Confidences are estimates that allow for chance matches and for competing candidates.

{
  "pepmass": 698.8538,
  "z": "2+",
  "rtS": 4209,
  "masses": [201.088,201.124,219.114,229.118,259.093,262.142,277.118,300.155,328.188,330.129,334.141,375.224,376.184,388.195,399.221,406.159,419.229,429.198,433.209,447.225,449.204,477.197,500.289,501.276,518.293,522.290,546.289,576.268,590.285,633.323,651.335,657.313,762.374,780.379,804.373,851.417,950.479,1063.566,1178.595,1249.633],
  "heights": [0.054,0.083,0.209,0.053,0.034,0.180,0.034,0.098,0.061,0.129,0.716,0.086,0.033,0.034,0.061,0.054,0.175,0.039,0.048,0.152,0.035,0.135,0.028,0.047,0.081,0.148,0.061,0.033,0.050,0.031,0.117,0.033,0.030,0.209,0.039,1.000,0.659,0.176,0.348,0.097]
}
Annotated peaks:
262.142	y2
375.224	y3
522.290	y4
651.335	y5
780.379	y6
851.417	y7
950.479	y8
1063.566	y9
1178.595	y10
1249.633	y11
219.114	b2
334.141	b3
447.225	b4
546.289	b5
633.323	y5-H2O
762.374	y6-H2O
419.229	a4
201.088	internal-AE
201.124	internal-DL-CO
229.118	internal-DL
259.093	internal-EE
277.118	internal-EF
300.155	internal-ADL
328.188	internal-DLV
330.129	internal-AEE
376.184	internal-FID
399.221	internal-ADLV
406.159	internal-EEF
429.198	internal-VAEE
477.197	internal-AEEF
Leading candidate: FADLVAEEFIDK
Probability: 0.99
Modified residues: none
Molecular formula: C65H97N13O21
Calculated monoisotopic mass: 1395.6922 Da
Precursor error: +0.6 ppm
Precursor neutral mass: 1395.693 Da
Order taken from the database: D11-K12

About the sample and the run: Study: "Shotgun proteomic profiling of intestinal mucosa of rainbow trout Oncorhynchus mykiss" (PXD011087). Source species: Oncorhynchus mykiss. Sample conditions: material: posterior intestinal mucosa; treatment: mock exposure (sterile tryptic soya broth); time: 3 days post exposure; extract: FASP tryptic digest. The protease used was trypsin. Instrument of acquisition: TripleTOF 5600.